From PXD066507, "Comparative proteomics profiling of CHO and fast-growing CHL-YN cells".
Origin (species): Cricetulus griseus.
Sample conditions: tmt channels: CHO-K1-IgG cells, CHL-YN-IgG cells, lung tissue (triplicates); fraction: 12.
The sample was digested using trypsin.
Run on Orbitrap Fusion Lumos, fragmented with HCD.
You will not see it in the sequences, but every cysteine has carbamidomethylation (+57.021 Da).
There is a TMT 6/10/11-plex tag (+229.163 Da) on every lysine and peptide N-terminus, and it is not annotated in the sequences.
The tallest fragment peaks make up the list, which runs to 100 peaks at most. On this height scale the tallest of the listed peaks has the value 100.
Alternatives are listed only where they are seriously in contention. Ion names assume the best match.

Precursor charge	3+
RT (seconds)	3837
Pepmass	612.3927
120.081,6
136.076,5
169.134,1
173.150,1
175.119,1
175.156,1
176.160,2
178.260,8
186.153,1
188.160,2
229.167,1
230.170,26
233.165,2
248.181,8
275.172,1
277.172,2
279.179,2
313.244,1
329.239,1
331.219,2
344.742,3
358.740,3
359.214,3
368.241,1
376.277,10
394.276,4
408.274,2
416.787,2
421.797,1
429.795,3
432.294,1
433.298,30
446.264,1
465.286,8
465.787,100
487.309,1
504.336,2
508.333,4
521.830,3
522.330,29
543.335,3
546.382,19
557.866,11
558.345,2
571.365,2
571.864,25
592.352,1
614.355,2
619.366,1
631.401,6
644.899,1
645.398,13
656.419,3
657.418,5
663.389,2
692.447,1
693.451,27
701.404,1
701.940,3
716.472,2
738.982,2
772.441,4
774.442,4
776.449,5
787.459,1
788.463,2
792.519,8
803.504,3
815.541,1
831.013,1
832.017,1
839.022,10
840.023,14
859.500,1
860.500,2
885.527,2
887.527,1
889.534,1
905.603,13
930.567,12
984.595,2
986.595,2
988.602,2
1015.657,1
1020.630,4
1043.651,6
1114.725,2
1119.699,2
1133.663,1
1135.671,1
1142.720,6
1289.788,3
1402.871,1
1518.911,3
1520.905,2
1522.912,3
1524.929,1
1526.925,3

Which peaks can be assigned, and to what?
mz,ion
376.277,y_1
433.298,y_2
546.382,y_3
693.451,y_4
792.519,y_5
905.603,y_6
1020.630,y_7
1119.699,y_8
738.982,y_9^2
359.214,b_1
716.472,b_2
358.740,b_2^2
815.541,b_3
408.274,b_3^2
930.567,b_4
465.787,b_4^2
1043.651,b_5
522.330,b_5^2
1142.720,b_6
571.864,b_6^2
1289.788,b_7
645.398,b_7^2
1402.871,b_8
701.940,b_8^2
331.219,a_1
1015.657,a_5
1114.725,a_6
120.081,imm F
230.170,intact tag

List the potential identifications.
EKVDLVFLGK - near certain, 99%
Likely co-fragmented peptide: VVDLMAYM(ox)ASKE (3+), giving b_3 543.335, y_3 592.352, b_4 656.419, y_4 663.389, b_5 787.459